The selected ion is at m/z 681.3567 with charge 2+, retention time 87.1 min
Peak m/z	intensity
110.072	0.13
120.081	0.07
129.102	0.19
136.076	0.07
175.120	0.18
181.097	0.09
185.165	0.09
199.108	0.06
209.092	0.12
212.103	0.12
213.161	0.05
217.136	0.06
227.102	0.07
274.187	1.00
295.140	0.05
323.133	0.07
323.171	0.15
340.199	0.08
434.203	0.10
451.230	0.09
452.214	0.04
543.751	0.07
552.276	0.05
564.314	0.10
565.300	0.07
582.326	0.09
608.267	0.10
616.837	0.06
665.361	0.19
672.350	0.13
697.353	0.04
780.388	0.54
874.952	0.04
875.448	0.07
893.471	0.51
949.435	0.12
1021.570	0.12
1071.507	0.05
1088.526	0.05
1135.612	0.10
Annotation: 175.120: y1 +R, 274.187: y2 +V, 552.276: y4 +YD, 665.361: y5 +L, 780.388: y6 +D, 893.471: y7 +I, 1021.570: y8 +K, 1135.612: y9 +N, 616.837: y10^2 +P, 227.102: b2 +(fo)-TP, 582.326: b5 +NKI, 697.353: b6 +D, 1088.526: b9 +LYD, 209.092: b2-H2O, 323.133: b3-H2O, 451.230: b4-H2O, 452.214: b4-NH3, 564.314: b5-H2O, 565.300: b5-NH3, 1071.507: b9-NH3, 199.108: a2, 672.350: p-H2O^2, 212.103: internal PN, 340.199: internal PNK, 136.076: Imm-Y
Peptide candidates:
1. (fo)-TPNKIDLYDVR	0.90
PTMs: formylation on the N-terminus; Calculated monoisotopic mass: 1360.6987 Da; Mass error: +0.1 ppm; Explained intensity: 74%; Bonds covered: 9 of 10; Protein match: Voltage-dependent calcium channel subunit alpha-2/delta-1 (Cacna2d1, O08532); Protein positions: 229-239; Neutral mass: 1360.699 Da; Residues whose order the peaks leave open: Y8-D9

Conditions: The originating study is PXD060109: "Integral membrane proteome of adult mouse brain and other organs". The sample was obtained from Mus musculus. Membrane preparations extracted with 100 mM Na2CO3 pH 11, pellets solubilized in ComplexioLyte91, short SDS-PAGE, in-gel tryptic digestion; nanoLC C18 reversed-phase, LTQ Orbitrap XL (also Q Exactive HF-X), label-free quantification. Recorded for this sample: genotype: wild type; material: skeletal muscle; extract: integral membrane fraction (carbonate-extracted); time: adult. The proteins were cleaved with trypsin.